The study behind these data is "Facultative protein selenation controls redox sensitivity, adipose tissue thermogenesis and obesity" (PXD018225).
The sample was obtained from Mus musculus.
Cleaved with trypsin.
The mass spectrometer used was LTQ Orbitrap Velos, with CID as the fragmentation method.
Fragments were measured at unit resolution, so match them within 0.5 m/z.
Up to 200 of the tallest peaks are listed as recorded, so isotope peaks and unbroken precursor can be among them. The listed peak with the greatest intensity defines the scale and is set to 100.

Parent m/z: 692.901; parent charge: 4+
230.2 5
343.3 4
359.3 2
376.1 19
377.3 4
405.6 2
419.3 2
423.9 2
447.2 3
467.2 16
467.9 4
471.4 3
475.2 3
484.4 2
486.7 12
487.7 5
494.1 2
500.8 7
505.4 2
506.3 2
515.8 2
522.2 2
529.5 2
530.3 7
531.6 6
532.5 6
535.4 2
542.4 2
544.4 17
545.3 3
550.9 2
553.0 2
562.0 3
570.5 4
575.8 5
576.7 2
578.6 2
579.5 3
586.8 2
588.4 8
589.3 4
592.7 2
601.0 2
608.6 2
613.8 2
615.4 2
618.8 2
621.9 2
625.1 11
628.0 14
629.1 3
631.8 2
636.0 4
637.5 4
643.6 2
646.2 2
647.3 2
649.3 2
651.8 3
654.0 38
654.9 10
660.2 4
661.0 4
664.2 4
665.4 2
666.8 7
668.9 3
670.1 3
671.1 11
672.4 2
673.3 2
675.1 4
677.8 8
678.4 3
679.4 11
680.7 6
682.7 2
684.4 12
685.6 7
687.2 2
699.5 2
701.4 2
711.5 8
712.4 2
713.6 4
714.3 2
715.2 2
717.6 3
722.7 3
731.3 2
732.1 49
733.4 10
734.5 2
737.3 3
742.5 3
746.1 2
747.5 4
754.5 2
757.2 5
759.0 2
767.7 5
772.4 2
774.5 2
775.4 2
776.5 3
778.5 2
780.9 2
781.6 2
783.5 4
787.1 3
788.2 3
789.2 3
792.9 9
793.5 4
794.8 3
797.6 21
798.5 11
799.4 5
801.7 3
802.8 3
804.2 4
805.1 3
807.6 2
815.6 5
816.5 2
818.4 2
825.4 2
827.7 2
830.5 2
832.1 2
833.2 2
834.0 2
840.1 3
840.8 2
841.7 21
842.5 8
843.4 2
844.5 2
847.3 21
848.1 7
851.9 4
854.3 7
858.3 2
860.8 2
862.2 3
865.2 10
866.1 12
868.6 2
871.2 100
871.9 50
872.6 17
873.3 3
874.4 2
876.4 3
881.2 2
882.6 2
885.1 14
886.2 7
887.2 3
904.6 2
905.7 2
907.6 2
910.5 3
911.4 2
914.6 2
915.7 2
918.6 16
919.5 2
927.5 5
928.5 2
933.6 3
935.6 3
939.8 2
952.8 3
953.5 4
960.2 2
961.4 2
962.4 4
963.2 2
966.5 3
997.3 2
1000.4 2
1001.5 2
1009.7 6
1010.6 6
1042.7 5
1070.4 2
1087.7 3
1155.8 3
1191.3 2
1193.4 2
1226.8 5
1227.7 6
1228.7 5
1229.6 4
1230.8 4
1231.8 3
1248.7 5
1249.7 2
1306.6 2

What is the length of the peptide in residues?
Residue count: 15.

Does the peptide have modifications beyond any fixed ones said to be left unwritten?
Yes. Modification(s): a TMT 6/10/11-plex tag on the N-terminus, a TMT 6/10/11-plex tag on K2, a TMT 6/10/11-plex tag on K14 and a TMT 6/10/11-plex tag on K15.

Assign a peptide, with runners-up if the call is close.
1. [+229.1629]-YK[+229.1629]SYSPYDMLESIK[+229.1629]K[+229.1629], 99%

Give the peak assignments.
y1 or b2++ (376.1), y4++ (467.2), b5++ (544.4), y6++ (588.4), y7++ (654.0), y8++ (711.5), b8++ (732.1), y2 or b2-NH3 (733.4), y9++ or y14+++ (792.9), b9++ (797.6), y10++ (841.7), y11++ (885.1), b11++ (918.6), y4 (933.6), b5 (1087.7)

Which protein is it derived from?
Annexin A2 (Anxa2, P07356), residues 232 to 246.

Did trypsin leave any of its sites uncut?
Total missed: 2 (after K2 and K14).

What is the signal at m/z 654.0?
It is y7++ at m/z 654.0: the last 7 residues (MLESIKK), charge 2+.

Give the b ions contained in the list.
b5, b8, b9 and b11.